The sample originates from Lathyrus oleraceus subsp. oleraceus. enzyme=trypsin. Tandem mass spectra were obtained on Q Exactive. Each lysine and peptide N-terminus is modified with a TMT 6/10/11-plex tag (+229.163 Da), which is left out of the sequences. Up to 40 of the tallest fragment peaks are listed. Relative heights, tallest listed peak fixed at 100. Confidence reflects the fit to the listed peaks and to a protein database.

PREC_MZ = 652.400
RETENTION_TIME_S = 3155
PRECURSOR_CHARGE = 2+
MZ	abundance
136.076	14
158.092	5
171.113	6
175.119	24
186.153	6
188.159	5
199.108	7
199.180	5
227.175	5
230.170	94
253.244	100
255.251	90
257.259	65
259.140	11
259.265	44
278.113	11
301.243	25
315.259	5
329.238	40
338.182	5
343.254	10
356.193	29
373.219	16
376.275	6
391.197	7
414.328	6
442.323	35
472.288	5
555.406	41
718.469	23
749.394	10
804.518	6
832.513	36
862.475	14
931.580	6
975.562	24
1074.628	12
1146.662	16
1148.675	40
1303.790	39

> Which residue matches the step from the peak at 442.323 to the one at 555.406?
The residue mass of leucine or isoleucine (L/I) is 113.084, which matches the gap of 113.083.

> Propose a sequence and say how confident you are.
VIIYNVPTR (prob. 99%)

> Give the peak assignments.
y1 +R (175.119); y3 +PT (373.219); y4 +V (472.288); y6 +YN (749.394); y7 +I (862.475); y8 +I (975.562); b1 +V (329.238); b2 +I (442.323); b3 +I (555.406); b4 +Y (718.469); b5 +N (832.513); b6 +V (931.580); y1-NH3 (158.092); y2-NH3 (259.140); y3-NH3 (356.193); a1 (301.243); a2 (414.328); a5 (804.518); parent (1303.790); int(IYN) (391.197); imm Y (136.076); tag ion (230.170)

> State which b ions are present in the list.
b1, b2, b3, b4, b5 and b6.

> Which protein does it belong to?
4-hydroxy-tetrahydrodipicolinate synthase (KIW84_044989, A0A9D4XHV2, Pisum sativum), residues 237 to 245.

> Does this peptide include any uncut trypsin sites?
No.

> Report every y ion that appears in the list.
y1, y3, y4, y6, y7 and y8.